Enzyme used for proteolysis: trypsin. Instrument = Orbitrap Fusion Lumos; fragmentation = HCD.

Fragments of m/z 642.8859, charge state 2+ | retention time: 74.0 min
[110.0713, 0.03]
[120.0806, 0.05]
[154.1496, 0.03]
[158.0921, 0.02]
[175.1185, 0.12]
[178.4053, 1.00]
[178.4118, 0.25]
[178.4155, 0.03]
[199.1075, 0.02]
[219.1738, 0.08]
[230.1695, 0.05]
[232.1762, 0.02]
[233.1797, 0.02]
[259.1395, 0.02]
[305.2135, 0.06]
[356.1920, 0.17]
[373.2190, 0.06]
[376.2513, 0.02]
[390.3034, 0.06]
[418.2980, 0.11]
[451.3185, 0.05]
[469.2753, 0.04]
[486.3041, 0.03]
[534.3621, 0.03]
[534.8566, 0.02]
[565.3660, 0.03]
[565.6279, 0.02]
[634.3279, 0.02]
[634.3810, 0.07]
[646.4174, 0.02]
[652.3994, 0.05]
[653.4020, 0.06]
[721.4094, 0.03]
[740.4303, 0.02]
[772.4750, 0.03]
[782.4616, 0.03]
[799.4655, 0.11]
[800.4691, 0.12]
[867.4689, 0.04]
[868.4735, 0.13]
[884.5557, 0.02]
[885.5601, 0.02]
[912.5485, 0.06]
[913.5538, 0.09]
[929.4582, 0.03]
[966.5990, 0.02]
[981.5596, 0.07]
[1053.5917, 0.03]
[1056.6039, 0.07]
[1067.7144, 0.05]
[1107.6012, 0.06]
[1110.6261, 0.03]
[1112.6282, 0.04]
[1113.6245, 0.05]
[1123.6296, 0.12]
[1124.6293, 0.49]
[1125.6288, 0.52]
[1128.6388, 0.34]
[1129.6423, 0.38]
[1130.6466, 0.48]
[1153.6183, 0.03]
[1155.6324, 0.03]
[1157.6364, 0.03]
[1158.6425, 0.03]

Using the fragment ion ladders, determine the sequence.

From precursor m/z 642.8859 and charge 2+, the neutral mass comes to 1283.757 Da.

y series | from C-terminus | start H2O + H+ (19.018):
y1 175.1185: +156.1007 = R
y3 373.2190: +198.1005 = a gap that may be P + T (this step gives no order)
y4 486.3041: +113.0851 = L/I
y? 867.4689: +381.1648 = unidentified residues
The last y ion falls 417.30 short of MH+, which corresponds to L/I with the terminal +304.21

b series (read from the N-terminus; start 1.007, a proton):
b1 418.2980: +417.2907 = L/I with the terminal +304.21
b2 565.3660: +147.0680 = F
b3 652.3994: +87.0334 = S
b4 799.4655: +147.0661 = F
b5 912.5485: +113.0830 = L/I
Delta (MH+ - H2O - last b): 354.21 = unidentified residues

Sequence with mass gaps: [+304.2071]-LFSFL[gap 198.1005]R. L stands for leucine or isoleucine, which have the same mass.

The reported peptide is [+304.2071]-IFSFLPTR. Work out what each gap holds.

198.1005 = PT (calculated 198.100)
Whole peptide: calculated 1283.756 Da, measured 1283.757.

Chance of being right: 0.99
Peak annotations:
- 120.0806: F immonium
- 158.0921: y1-NH3
- 175.1185: y1
- 259.1395: y2-NH3
- 305.2135: cleaved tag
- 356.1920: y3-NH3
- 373.2190: y3
- 390.3034: a1
- 418.2980: b1
- 469.2753: y4-NH3
- 486.3041: y4
- 565.3660: b2
- 652.3994: b3
- 799.4655: b4
- 867.4689: y7
- 884.5557: a5
- 912.5485: b5